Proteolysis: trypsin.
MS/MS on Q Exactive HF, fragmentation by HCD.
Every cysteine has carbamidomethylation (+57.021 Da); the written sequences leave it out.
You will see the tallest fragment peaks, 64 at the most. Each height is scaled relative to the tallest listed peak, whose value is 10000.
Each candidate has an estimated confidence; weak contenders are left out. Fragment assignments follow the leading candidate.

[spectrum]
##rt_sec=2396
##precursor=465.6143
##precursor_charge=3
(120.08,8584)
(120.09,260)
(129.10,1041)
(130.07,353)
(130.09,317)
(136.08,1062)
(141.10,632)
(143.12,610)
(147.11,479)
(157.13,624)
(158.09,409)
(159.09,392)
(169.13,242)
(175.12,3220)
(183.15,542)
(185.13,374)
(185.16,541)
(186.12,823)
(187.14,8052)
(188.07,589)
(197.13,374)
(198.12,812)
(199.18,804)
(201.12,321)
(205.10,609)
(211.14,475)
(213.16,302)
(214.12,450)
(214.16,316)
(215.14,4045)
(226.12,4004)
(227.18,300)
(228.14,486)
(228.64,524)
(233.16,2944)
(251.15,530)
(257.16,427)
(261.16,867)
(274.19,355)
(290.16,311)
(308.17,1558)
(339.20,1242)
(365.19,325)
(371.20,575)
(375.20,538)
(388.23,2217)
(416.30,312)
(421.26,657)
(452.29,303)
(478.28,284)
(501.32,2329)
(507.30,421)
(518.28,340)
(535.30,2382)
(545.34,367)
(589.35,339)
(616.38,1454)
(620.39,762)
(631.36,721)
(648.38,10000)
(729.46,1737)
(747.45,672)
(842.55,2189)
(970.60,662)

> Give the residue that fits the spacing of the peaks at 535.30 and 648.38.
The spacing of 113.08 matches leucine or isoleucine (L/I), whose residue mass is 113.08.

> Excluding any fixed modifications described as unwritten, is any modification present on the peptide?
No, none.

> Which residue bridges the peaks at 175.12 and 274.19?
The difference is 99.07, which corresponds to valine (V), residue mass 99.07.

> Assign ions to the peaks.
{"120.08": "F immonium", "143.12": "a2", "158.09": "y1-17", "175.12": "y1", "185.16": "LV-28 internal", "186.12": "NV-28 internal", "213.16": "LV internal", "214.12": "NV internal", "228.14": "LN internal", "233.16": "FI-28 internal", "251.15": "LH internal", "257.16": "y2-17", "261.16": "FI internal", "274.19": "y2", "290.16": "b3-18", "308.17": "b3", "365.19": "HLN internal", "371.20": "y3-17", "375.20": "FIN internal", "388.23": "y3", "421.26": "b4", "478.28": "LHLN internal", "501.32": "y4", "507.30": "a5", "535.30": "b5", "620.39": "a6", "631.36": "b6-17", "648.38": "b6", "747.45": "b7"}

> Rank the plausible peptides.
1. GLHLNLVFINVR: 0.99